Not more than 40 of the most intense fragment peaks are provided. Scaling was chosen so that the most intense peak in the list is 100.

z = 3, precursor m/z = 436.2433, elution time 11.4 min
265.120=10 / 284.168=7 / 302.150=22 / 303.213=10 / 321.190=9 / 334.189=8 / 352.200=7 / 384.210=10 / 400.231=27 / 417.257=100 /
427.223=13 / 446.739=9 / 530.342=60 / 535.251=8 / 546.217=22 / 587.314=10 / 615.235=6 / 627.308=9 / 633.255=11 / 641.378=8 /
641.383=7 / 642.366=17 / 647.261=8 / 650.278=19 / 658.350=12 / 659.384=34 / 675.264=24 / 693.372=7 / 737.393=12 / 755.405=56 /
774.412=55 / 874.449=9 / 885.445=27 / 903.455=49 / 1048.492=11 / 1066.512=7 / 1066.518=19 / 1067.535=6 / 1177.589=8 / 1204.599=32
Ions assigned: 284.168 y2 +HK | 587.314 y5 +TTT | 658.350 y6 +A | 755.405 y7 +P | 446.739 y8++ +H | 737.393 y7-H2O | 874.449 y8-H2O
Best match: SLITHPATTTHK
ID confidence: probable, 90%
Other candidates: none
Mods: none
Molecular formula: C57H95N17O18
Monoisotopic mass: 1305.7041 Da
Matched intensity: 15%
Backbone bonds with an ion: 5 of 11
Taxon: Brucella abortus
Neutral mass: 1305.708 Da
Order taken from the database: S1-T4, H11-K12
Likely co-fragmented peptide: NKYEDEINKR, charge 3, m/z 436.89; its peaks: 303.213 y2 | 417.257 y3 | 530.342 y4 | 535.251 b4 | 650.278 b5 | 659.384 y5 | 774.412 y6 | 903.455 y7 | 1066.512 y8

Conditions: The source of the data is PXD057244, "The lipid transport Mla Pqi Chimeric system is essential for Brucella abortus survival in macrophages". Sample: Brucella abortus. Sample conditions: material: cell lysate; extract: Strep-tag affinity pull-down of MpcA (MagStrep XT beads). Protease used: trypsin. Mass spectrometer: timsTOF Pro.